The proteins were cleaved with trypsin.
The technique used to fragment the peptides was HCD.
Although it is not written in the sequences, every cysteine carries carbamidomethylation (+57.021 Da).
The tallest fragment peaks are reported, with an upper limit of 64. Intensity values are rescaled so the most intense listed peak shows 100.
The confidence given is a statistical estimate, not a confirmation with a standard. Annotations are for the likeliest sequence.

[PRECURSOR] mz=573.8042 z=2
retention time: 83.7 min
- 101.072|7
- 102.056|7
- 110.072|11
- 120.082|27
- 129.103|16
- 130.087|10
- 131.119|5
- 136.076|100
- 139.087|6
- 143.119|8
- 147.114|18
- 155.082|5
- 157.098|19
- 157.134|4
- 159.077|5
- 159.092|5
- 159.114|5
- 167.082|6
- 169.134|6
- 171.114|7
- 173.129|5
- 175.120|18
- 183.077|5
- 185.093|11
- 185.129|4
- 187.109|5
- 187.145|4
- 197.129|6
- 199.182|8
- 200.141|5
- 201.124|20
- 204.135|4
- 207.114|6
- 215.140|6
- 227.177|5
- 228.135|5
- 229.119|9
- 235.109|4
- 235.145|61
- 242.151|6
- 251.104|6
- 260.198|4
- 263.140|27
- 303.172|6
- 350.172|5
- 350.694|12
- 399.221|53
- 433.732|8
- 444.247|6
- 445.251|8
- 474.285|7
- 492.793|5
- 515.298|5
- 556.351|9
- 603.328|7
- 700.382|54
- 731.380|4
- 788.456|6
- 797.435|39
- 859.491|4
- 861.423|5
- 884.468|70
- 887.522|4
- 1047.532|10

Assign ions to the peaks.
  136.076 imm. Y
  884.468 y7
  235.145 a2
  700.382 y5
  399.221 y6^2+
  797.435 y6
  263.140 b2
  157.098 int SP-CO
  175.120 y1
  350.694 y5^2+
  185.093 int SP
  1047.532 y8
  433.732 y7-H2O^2+
  102.056 imm. E
  474.285 y3
  603.328 y4
  251.104 int YS
  167.082 int SP-H2O
  350.172 b3
  159.092 imm. W

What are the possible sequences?
VYSPPEWIR [confident, 99%]

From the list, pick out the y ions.
y1, y3, y4, y5, y6, y7 and y8.

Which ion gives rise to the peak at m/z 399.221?
m/z 399.221 is labelled y6^2+, which refers to the last 6 residues (PPEWIR), charge 2+.

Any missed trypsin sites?
Missed sites: 0.

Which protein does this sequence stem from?
Serine/threonine-protein kinase pim-3 (PIM3, Q86V86), residues 209 to 217; the same sequence is also encoded elsewhere (other genes: 1).